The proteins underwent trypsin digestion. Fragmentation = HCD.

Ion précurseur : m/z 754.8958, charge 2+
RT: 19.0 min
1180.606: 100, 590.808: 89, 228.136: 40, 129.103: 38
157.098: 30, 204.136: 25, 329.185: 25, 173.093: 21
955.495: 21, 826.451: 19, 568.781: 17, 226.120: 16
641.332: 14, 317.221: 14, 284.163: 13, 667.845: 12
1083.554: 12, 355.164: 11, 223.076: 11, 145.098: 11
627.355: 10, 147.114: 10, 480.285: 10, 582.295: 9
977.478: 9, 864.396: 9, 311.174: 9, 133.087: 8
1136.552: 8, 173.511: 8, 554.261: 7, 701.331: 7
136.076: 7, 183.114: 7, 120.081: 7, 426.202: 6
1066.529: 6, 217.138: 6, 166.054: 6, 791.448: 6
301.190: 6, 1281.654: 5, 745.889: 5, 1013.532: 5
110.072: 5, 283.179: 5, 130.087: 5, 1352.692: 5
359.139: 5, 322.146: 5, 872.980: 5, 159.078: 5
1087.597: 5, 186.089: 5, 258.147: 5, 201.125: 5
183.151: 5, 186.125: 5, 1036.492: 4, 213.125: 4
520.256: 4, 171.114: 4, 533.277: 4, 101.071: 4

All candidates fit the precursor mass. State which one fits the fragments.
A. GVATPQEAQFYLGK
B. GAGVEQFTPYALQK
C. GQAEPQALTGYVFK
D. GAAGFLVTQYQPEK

Pick A, GVATPQEAQFYLGK. Compare the matched b and y ions: 16 for A, 2 for B, 2 for C and 2 for D.

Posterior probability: 99%
What each peak is:
ion	m/z
y1	147.114
y2	204.136
y3	317.221
y4	480.285
y5	627.355
y7	826.451
y8	955.495
y9	1083.554
y10	1180.606
y10(2+)	590.808
y11	1281.654
y11(2+)	641.332
y12	1352.692
b2	157.098
b3	228.136
b4	329.185
y1-17	130.087
y2-18	186.125
y9-17	1066.529
y9-18(2+)	533.277
y10-17(2+)	582.295
y12-18(2+)	667.845
b4-18	311.174
a2	129.103
a4	301.190
parent-18(2+)	745.889
internal-AT-28	145.098
internal-VA	171.114
internal-AT	173.093
internal-PQ	226.120
internal-PQE	355.164
internal-PQEA	426.202
internal-PQEAQ	554.261
internal-PQEAQF	701.331
Q immonium	101.071
F immonium	120.081
Y immonium	136.076